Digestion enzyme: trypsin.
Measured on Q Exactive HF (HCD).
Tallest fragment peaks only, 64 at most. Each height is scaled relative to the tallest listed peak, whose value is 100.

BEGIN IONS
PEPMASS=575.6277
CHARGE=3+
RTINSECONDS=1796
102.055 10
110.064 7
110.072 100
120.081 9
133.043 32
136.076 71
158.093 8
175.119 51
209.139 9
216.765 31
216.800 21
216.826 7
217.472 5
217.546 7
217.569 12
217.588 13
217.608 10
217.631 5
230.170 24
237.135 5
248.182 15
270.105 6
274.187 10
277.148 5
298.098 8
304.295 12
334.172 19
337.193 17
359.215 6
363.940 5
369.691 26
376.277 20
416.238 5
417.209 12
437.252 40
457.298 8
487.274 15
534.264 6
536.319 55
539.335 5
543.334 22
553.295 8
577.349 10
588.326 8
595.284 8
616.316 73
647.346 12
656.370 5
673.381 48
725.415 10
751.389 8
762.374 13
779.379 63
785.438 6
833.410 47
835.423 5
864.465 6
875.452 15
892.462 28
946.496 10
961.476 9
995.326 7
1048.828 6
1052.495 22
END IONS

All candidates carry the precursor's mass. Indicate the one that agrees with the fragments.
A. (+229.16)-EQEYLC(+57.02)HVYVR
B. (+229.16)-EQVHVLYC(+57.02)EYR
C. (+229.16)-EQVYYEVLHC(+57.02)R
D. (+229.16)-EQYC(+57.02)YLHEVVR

A fits best. Matched b and y ion counts: 16 for A, 3 for B, 3 for C and 4 for D.

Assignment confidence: confident
Peak assignments:
| m/z | ion |
|---|---|
| 102.055 | imm(E) |
| 110.072 | imm(H) |
| 133.043 | imm(C(cam)) |
| 136.076 | imm(Y) |
| 158.093 | y1-NH3 |
| 175.119 | y1 |
| 209.139 | HV-CO internal |
| 230.170 | intact tag |
| 237.135 | HV internal |
| 274.187 | y2 |
| 298.098 | C(+57.02)H internal |
| 337.193 | y5(2+) |
| 359.215 | b1 |
| 417.209 | y6(2+) |
| 437.252 | y3 |
| 487.274 | b2 |
| 536.319 | y4 |
| 588.326 | a3 |
| 595.284 | b7(2+) |
| 616.316 | b3 |
| 673.381 | y5 |
| 751.389 | a4 |
| 779.379 | b4 |
| 833.410 | y6 |
| 864.465 | a5 |
| 892.462 | b5 |
| 946.496 | y7 |
| 1052.495 | b6 |